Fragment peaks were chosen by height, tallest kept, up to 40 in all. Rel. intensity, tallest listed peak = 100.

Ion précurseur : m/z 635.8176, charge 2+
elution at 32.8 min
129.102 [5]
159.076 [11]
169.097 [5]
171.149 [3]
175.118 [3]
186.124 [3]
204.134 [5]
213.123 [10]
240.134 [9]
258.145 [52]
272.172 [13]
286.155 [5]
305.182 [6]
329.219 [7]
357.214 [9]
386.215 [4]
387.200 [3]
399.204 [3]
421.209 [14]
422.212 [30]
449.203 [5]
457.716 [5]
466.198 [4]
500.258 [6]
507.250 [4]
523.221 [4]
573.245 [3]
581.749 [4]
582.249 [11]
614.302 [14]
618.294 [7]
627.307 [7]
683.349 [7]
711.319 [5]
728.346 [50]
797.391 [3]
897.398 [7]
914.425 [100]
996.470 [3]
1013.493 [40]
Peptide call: TGVVWNNNNPR
Probability correct: 99%
Precursor error: -0.6 ppm; Explained intensity: 73%; Bond coverage: 9 of 10; Source protein: Perforin-1 (Prf1, P10820); Protein positions: 449-459; Protein's organism: Mus musculus
Fragment matches:
129.102 [5] [none]
159.076 [11] [b2]
169.097 [5] [none]
171.149 [3] [none]
175.118 [3] [y1]
186.124 [3] [none]
204.134 [5] [none]
213.123 [10] [none]
240.134 [9] [b3-H2O]
258.145 [52] [b3]
272.172 [13] [y2]
286.155 [5] [internal VW]
305.182 [6] [none]
329.219 [7] [a4]
357.214 [9] [b4]
386.215 [4] [y3]
387.200 [3] [none]
399.204 [3] [none]
421.209 [14] [none]
422.212 [30] [none]
449.203 [5] [y7-NH3²⁺]
457.716 [5] [y7²⁺]
466.198 [4] [none]
500.258 [6] [y4]
507.250 [4] [y8²⁺]
523.221 [4] [none]
573.245 [3] [none]
581.749 [4] [none]
582.249 [11] [none]
614.302 [14] [y5]
618.294 [7] [none]
627.307 [7] [p-NH3²⁺]
683.349 [7] [none]
711.319 [5] [y6-NH3]
728.346 [50] [y6]
797.391 [3] [none]
897.398 [7] [y7-NH3]
914.425 [100] [y7]
996.470 [3] [y8-NH3]
1013.493 [40] [y8]

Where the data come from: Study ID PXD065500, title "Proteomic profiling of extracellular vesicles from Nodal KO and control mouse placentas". This one is from Mus musculus. The protein sample was treated with trypsin for digestion. Data acquired on Orbitrap Fusion.